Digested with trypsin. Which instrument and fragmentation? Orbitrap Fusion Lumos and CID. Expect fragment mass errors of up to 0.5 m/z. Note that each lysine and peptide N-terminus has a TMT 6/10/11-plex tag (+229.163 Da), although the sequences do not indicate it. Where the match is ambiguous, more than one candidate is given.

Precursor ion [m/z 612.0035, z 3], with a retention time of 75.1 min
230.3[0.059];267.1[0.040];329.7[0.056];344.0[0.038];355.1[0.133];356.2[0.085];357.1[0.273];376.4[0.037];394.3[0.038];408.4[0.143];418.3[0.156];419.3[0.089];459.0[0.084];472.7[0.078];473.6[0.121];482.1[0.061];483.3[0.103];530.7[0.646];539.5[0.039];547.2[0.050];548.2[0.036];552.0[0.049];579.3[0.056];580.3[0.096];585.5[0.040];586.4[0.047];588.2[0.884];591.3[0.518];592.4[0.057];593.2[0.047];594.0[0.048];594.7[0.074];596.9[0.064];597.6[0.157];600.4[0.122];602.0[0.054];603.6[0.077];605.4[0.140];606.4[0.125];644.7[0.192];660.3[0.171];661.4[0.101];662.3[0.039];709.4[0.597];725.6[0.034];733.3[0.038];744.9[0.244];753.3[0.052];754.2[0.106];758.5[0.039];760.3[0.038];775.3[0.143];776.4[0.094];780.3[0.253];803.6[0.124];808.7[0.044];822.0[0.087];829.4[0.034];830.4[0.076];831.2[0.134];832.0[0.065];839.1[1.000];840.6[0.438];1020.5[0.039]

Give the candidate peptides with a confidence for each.
VKEEDDIEAATR, probability 0.99

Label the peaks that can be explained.
m/z 418.3: y4
m/z 547.2: y5
m/z 660.3: y6
m/z 775.3: y7
m/z 753.3: y11++
m/z 408.4: b3++
m/z 530.7: b5++
m/z 588.2: b6++
m/z 644.7: b7++
m/z 709.4: b8++
m/z 780.3: b10++
m/z 830.4: b11++
m/z 776.4: y7 iso1

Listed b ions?
b3, b5, b6, b7, b8, b10 and b11.